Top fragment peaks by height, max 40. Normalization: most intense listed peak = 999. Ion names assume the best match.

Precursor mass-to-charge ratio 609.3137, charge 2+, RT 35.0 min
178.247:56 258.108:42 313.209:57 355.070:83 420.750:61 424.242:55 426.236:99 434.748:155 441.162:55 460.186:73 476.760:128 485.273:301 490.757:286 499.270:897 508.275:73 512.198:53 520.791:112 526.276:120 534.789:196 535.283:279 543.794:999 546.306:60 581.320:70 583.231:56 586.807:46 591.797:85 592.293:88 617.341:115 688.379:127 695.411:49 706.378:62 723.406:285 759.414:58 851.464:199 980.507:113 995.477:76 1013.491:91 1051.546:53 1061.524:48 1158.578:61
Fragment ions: 258.108 [QE internal], 313.209 [b2], 424.242 [b3-NH3], 426.236 [b6-NH3++], 434.748 [b6++], 460.186 [y4-H2O], 490.757 [b7-NH3++], 499.270 [b7++], 526.276 [b8-NH3++], 534.789 [b8++], 723.406 [b5-NH3], 851.464 [b6-NH3], 980.507 [b7-NH3], 1051.546 [b8-NH3], 1061.524 [y8]
Hits:
1. RRQWLQEAM: 99%
Calculated monoisotopic mass: 1216.6135 Da
Precursor mass error: -0.5 ppm
Intensity explained: 45%
Bonds covered: 5 of 8
Organism: Homo sapiens
Measured neutral mass: 1216.613 Da
Order not shown by the fragments: Q3-Q6

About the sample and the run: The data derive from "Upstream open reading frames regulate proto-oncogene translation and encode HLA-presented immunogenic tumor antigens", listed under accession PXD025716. The sample was taken from Homo sapiens. Was there a digestion step? No, the peptides were measured without protease treatment. Spectra were acquired by CID fragmentation.